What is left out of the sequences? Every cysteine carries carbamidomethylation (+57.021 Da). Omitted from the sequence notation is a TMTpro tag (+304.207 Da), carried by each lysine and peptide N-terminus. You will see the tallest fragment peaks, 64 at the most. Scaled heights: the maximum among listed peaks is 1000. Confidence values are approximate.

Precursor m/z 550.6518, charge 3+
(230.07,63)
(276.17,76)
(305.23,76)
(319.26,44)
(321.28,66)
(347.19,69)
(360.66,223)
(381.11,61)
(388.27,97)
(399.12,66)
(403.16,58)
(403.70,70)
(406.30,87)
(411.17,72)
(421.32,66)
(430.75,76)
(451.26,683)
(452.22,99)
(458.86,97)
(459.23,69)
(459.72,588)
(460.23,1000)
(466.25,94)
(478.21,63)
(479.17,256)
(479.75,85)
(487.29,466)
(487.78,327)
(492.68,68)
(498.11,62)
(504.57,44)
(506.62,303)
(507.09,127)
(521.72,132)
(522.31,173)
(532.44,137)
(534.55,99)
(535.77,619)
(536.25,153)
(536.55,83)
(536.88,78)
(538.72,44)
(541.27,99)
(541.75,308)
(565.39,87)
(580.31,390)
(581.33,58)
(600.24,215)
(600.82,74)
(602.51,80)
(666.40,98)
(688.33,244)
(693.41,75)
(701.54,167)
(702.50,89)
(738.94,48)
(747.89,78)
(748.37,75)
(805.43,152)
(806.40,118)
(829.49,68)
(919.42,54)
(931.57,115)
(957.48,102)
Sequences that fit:
#1 M[+15.9949]LTYQLEK [0.99]
Molecular formula: C62[13C]14H126N12[15N]4O21S; Bonds covered: 6 of 7; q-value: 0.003; Taxon: Streptomyces formicae; Observed mass: 1648.934 Da; Residues the ladder does not order: M1-L2
Peak annotations:
347.19: y3^2
406.30: b4-18^2
411.17: y4^2
451.26: y1
479.17: b5^2
492.68: y5^2
535.77: b6^2
565.39: b2
580.31: y2
581.33: y2 M+1
600.24: b7^2 or y7^2
666.40: b3
693.41: y3
829.49: b4
957.48: b5

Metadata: Taxon: Streptomyces formicae. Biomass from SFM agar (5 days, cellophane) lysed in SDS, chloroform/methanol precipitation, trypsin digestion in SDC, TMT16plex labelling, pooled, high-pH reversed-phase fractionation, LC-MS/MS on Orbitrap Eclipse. Conditions of this sample: material: whole-cell biomass; medium: SFM agar; time: 5 days growth. The protease here was trypsin. Instrument used: Orbitrap Eclipse. Fragmentation used: CID. Expect fragment mass errors of up to 0.5 m/z.